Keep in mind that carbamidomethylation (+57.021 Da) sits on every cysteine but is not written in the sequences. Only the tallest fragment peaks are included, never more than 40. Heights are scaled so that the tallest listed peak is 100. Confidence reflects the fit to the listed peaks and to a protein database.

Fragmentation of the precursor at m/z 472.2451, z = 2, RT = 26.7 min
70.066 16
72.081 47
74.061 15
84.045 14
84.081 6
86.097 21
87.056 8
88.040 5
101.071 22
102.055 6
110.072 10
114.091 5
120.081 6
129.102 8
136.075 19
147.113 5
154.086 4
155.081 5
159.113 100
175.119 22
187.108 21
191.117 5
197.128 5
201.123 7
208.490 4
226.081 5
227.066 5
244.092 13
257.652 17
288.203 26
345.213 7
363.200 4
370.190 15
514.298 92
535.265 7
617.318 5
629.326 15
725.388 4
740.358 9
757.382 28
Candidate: SVQDPEIR, probability 99%
Elemental formula: C39H66N12O15; Monoisotopic mass: 942.4771 Da; Error: -1.5 ppm; Matched intensity: 76%; Bond coverage: 5 of 7; From protein: Iron-sulfur cluster carrier protein (RAM_05445, A0A9R0U6G4); Residues: 22-29; Taxon: Amycolatopsis mediterranei; Neutral mass: 942.476 Da
Assignments: imm(P) (70.07), imm(V) (72.08), imm(E-H2O) (84.05), imm(L/I) (86.10), imm(D) (88.04), imm(Q) (101.07), imm(E) (102.06), a2 (159.11), y1 (175.12), b2 (187.11), int QD (244.09), y4++ (257.65), y2 (288.20), y6-H2O++ (370.19), y4 (514.30), y5 (629.33), y6-NH3 (740.36), y6 (757.38)

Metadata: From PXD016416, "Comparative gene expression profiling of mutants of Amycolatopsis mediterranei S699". Sample origin: Amycolatopsis mediterranei S699. Conditions of this sample: material: cells. Digestion: trypsin. The peptides were measured on Q Exactive.